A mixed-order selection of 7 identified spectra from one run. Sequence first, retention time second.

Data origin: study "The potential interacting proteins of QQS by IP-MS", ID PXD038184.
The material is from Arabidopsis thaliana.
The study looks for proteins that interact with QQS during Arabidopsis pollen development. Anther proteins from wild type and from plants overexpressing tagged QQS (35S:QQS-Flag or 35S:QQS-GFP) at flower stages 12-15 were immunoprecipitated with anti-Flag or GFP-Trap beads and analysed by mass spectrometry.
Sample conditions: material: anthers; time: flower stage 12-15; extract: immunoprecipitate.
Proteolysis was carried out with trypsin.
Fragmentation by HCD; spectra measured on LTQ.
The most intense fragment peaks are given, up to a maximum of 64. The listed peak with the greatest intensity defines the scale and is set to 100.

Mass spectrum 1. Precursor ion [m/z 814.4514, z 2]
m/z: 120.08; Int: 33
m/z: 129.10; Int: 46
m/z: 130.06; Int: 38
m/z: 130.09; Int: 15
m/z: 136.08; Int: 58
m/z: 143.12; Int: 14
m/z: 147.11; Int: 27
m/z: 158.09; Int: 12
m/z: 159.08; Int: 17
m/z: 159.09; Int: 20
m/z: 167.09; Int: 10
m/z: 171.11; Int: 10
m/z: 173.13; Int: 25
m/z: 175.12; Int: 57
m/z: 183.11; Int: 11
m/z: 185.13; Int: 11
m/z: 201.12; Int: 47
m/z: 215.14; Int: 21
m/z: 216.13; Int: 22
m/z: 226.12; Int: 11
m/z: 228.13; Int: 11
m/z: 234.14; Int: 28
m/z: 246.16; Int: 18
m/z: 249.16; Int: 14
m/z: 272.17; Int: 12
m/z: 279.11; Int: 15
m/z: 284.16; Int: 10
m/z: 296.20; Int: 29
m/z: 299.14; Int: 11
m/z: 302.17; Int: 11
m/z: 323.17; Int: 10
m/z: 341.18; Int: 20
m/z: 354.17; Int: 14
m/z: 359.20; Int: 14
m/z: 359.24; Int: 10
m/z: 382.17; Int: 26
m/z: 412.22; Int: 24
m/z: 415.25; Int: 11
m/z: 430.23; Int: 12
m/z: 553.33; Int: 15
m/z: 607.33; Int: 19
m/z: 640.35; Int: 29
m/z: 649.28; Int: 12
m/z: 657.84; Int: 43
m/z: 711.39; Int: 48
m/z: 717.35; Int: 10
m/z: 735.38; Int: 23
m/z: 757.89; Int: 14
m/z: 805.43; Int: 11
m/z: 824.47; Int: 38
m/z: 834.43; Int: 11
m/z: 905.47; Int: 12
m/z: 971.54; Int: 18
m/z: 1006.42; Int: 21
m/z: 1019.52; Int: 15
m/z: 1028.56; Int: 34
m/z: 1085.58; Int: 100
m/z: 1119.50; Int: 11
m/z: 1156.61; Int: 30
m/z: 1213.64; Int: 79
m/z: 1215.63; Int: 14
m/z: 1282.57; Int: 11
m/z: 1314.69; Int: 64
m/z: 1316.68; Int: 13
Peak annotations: imm F (120.08) | y1-NH3 (158.09) | internal TG (159.08) | a2 (173.13) | y1 (175.12) | b2-H2O (183.11) | internal IA (185.13) | b2 (201.12) | internal IT (215.14) | y2 (246.16) | internal SIT-H2O (284.16) | b3-H2O (296.20) | internal SIT (302.17) | y3 (359.24) | b4 (415.25) | y4 (553.33) | y12++ (607.33) | y5 (640.35) | y13++ (657.84) | y6 (711.39) | y15++ (757.89) | p-H2O++ (805.43) | y7 (824.47) | y8 (971.54) | y9 (1028.56) | y10 (1085.58) | y11 (1156.61) | y12 (1213.64) | y13 (1314.69)
Potential peptides:
1) ISITGAGGFIASH(+57.02)IAR [0.90]
Retention time: 23.3 min

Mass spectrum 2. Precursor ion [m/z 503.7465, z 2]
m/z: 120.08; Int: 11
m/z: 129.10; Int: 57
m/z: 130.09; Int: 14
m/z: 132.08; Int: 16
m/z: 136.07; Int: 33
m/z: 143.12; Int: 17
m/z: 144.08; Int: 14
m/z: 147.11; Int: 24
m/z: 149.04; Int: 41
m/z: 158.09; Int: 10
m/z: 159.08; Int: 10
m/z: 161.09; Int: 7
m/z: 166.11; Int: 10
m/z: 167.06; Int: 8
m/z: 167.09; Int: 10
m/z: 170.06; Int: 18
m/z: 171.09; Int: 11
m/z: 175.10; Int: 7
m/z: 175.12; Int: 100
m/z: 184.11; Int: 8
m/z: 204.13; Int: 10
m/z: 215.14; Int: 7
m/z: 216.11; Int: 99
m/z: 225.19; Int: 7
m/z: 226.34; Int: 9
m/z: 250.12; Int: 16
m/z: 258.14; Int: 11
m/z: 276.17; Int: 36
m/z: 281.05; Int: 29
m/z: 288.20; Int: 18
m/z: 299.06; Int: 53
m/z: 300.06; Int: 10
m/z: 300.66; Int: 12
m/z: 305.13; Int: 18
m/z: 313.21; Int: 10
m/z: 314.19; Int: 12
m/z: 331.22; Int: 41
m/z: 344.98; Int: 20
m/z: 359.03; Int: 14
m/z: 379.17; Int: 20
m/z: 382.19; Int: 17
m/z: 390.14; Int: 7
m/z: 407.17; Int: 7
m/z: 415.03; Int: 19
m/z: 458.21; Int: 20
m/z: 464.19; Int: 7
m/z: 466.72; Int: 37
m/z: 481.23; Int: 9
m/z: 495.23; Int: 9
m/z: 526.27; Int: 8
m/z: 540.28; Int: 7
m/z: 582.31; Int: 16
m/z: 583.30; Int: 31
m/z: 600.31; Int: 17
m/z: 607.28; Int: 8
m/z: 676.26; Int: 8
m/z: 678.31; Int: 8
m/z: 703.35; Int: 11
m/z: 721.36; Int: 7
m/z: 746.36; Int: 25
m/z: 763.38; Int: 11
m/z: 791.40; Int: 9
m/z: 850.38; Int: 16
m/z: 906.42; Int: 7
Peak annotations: imm Y (136.07) | y1-NH3 (158.09) | y1 (175.12) | a1 (216.11) | y5++ (300.66) | y2-H2O (313.21) | y2-NH3 (314.19) | y2 (331.22) | a2 (379.17) | y6++ (382.19) | b2 (407.17) | b3 (464.19) | p-NH3++ (495.23) | y4-NH3 (526.27) | y5-H2O (582.31) | y5-NH3 (583.30) | y5 (600.31) | b5 (676.26) | y6-NH3 (746.36) | y6 (763.38)
Potential peptides:
1) (+57.02)-WYGPDRR [0.85]
Retention time: 11.7 min

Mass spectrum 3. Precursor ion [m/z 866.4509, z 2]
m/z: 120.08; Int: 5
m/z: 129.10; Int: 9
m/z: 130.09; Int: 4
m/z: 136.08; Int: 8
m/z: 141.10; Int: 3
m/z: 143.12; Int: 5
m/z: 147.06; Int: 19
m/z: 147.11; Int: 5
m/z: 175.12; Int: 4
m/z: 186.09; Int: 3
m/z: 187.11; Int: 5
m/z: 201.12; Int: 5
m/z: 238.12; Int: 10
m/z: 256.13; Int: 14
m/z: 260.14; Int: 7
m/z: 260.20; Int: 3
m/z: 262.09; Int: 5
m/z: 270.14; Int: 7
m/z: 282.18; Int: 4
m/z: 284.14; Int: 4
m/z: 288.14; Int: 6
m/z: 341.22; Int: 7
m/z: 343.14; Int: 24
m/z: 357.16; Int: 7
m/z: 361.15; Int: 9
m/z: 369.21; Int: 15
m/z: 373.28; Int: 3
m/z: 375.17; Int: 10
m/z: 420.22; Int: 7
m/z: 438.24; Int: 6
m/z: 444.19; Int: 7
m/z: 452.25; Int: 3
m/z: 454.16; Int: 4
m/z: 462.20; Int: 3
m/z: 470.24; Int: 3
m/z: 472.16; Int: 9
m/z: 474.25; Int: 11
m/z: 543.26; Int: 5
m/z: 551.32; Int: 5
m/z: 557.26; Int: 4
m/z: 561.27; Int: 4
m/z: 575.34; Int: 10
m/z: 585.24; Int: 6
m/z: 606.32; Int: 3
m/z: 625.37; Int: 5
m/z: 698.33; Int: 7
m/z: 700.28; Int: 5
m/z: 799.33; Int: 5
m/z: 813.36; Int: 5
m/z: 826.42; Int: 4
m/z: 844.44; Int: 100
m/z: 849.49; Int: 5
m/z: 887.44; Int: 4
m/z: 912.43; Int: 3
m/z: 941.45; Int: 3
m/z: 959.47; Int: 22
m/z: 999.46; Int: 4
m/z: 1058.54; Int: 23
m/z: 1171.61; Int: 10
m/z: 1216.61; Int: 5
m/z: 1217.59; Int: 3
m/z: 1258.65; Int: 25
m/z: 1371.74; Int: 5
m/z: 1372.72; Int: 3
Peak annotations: y1-H2O (129.10) | y1-NH3 (130.09) | y1 (147.11) | b2 (187.11) | internal LS (201.12) | internal C(+71.04)L-CO (260.14) | y2 (260.20) | internal SC(+71.04) (262.09) | internal C(+71.04)L (288.14) | b3-H2O (343.14) | internal SC(+71.04)L-H2O (357.16) | b3 (361.15) | y3 (373.28) | internal SC(+71.04)L (375.17) | internal SC(+71.04)LS (462.20) | internal PGDSD (472.16) | b5-H2O (543.26) | b5 (561.27) | y5 (575.34) | y8-H2O (826.42) | y8 (844.44) | y9-H2O (941.45) | y9 (959.47) | y10 (1058.54) | y11 (1171.61) | y12 (1258.65) | y13 (1371.74)
Potential peptides:
1) VSC(+71.04)LSIVDPGDSDIIK [0.90]
Retention time: 24.6 min

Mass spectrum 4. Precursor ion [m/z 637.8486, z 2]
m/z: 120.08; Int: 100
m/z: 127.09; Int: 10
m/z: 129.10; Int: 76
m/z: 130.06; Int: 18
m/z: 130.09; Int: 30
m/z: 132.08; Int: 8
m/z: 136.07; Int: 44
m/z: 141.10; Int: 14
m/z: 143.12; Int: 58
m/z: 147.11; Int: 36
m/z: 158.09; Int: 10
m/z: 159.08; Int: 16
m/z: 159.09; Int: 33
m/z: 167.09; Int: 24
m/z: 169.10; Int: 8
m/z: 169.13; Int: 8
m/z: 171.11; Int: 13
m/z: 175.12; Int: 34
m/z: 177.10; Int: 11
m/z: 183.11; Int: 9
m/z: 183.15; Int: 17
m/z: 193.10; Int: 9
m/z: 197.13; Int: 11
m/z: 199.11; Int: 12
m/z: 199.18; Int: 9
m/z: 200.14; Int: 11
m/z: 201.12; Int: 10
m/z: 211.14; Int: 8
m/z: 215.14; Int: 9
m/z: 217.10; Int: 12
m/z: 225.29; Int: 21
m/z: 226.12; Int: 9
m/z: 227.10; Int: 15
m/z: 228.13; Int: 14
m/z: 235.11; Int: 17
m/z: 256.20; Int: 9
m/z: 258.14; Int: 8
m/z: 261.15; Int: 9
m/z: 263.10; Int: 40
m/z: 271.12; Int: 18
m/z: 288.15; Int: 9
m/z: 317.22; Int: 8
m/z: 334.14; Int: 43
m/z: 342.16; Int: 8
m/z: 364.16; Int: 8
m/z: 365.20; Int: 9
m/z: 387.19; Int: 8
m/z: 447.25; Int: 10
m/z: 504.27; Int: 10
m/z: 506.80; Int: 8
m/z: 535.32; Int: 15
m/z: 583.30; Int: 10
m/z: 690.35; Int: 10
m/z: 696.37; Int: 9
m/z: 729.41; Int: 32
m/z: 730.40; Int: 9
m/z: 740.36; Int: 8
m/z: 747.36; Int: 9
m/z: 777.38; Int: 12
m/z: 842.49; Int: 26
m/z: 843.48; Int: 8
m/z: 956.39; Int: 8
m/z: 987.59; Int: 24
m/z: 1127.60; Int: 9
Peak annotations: imm F (120.08) | y1-H2O (129.10) | y1-NH3 (130.09) | y1 (147.11) | a2 (235.11) | b2 (263.10) | y3 (317.22) | b3 (334.14) | y6++ (365.20) | y9++ (506.80) | y5 (535.32) | y6 (729.41) | b6 (740.36) | y7 (842.49) | y10 (1127.60)
Potential peptides:
1) FDAVIH(+57.02)FAGLK [0.90]
Retention time: 23.4 min

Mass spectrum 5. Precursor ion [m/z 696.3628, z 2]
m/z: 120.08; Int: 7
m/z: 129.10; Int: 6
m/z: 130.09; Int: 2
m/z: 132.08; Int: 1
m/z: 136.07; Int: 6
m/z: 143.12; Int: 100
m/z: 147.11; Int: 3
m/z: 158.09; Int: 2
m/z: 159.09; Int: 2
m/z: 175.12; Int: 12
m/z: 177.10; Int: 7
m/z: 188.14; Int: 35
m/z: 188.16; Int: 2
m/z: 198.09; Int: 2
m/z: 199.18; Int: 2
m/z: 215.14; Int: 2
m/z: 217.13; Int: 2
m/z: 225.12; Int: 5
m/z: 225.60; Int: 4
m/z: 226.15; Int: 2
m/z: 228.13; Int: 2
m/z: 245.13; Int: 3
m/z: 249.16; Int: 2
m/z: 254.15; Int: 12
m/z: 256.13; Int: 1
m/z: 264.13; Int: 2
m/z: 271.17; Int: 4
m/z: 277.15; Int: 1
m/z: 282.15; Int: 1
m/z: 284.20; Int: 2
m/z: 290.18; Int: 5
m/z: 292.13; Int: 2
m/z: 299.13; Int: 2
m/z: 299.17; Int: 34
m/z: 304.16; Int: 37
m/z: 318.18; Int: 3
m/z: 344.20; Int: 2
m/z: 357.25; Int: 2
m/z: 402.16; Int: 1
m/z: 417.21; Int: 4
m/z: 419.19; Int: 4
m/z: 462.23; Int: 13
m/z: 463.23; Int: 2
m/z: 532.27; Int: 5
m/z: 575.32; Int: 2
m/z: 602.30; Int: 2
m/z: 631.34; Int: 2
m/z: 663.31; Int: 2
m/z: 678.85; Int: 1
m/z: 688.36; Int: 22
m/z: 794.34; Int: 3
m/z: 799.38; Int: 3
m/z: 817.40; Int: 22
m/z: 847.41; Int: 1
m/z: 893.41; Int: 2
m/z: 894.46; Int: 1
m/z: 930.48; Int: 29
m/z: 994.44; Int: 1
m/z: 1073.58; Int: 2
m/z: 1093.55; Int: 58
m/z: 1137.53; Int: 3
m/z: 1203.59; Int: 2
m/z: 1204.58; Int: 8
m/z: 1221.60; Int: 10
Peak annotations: imm Y (136.07) | a1 (143.12) | y1-NH3 (158.09) | y1 (175.12) | internal YL-CO (249.16) | internal QY-CO (264.13) | a2 (271.17) | internal YL (277.15) | b2-NH3 (282.15) | internal QY (292.13) | b2 (299.17) | y2 (304.16) | y3-NH3 (402.16) | y3 (419.19) | b3 (462.23) | y4 (532.27) | b4 (575.32) | y10-H2O++ (602.30) | y5 (631.34) | y6 (688.36) | y7 (817.40) | y8 (930.48) | y9 (1093.55) | y10-H2O (1203.59) | y10-NH3 (1204.58) | y10 (1221.60)
Potential peptides:
1) (+57.02)-LQYLEGVIDER [0.85]
Retention time: 23.8 min

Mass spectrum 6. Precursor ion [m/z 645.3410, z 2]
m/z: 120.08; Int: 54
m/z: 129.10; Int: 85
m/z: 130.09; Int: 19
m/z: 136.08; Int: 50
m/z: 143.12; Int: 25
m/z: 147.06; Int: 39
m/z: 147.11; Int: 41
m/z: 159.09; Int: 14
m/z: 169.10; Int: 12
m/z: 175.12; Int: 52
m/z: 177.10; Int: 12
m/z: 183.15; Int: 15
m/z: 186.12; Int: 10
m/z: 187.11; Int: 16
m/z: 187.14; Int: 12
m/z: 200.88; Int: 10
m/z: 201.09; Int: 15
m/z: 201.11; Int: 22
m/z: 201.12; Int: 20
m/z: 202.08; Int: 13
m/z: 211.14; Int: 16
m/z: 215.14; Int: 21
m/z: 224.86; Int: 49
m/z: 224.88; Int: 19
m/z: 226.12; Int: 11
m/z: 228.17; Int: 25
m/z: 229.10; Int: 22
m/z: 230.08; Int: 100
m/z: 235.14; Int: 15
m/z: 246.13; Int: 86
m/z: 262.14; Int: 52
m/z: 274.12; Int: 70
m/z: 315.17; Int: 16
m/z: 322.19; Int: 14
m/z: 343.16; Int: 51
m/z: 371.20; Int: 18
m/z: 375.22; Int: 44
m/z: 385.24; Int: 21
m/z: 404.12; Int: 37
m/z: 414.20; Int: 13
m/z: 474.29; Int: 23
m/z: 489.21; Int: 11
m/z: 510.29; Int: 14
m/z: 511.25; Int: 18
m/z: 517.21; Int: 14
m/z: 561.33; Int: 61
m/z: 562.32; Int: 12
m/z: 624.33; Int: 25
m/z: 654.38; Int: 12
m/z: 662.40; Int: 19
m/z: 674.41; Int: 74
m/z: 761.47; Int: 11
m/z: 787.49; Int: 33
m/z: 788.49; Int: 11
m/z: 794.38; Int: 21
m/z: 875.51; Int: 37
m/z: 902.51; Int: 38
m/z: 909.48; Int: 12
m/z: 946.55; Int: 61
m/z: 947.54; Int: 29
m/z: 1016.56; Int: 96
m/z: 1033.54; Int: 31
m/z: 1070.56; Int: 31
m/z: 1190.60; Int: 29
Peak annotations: y1-H2O (129.10) | y1-NH3 (130.09) | y1 (147.11) | a2 (246.13) | y2 (262.14) | b2 (274.12) | internal NDI (343.16) | y3 (375.22) | y7-H2O++ (385.24) | internal C(+71.04)ND (404.12) | y4 (474.29) | internal C(+71.04)NDI (517.21) | y5 (561.33) | y6 (674.41) | y7 (787.49) | y8 (902.51) | y9 (1016.56) | y10 (1190.60)
Potential peptides:
1) VC(+71.04)NDILSVIDK [0.90]
Retention time: 25.0 min

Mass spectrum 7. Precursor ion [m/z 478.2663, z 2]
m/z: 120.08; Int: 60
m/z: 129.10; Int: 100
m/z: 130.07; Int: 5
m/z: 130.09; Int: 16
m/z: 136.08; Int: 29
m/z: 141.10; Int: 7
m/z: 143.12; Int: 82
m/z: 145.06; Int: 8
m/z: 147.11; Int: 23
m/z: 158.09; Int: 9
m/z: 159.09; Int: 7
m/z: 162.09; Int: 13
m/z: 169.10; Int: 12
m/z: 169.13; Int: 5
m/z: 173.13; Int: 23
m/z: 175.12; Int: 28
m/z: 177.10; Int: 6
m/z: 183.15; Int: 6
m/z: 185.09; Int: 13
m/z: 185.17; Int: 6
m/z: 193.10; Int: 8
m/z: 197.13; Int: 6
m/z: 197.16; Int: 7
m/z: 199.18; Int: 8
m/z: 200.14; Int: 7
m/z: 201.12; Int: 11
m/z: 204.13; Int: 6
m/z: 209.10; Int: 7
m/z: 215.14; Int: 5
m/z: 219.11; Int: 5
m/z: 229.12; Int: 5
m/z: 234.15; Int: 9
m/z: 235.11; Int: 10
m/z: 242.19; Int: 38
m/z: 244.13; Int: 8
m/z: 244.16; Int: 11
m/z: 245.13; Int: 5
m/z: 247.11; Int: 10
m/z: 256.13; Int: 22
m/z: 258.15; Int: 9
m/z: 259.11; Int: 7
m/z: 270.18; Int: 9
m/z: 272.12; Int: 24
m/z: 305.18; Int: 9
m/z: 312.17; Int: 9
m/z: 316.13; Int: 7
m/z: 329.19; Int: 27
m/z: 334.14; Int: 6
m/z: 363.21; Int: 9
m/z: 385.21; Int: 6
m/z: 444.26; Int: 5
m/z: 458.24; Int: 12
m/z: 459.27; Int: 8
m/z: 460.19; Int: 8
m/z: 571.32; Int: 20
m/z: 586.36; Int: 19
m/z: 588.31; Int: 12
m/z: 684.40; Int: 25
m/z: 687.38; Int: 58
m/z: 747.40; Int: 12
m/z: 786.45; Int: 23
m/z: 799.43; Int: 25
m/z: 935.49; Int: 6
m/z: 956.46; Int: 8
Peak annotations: a1 (129.10) | y1-NH3 (158.09) | y1 (175.12) | a2 (244.13) | b2 (272.12) | y3-NH3 (312.17) | y3 (329.19) | b3 (385.21) | y4 (458.24) | y5 (571.32) | y6 (684.40) | y7 (799.43)
Potential peptides:
1) (+57.02)-VDLIEPGR [0.85]
Retention time: 18.1 min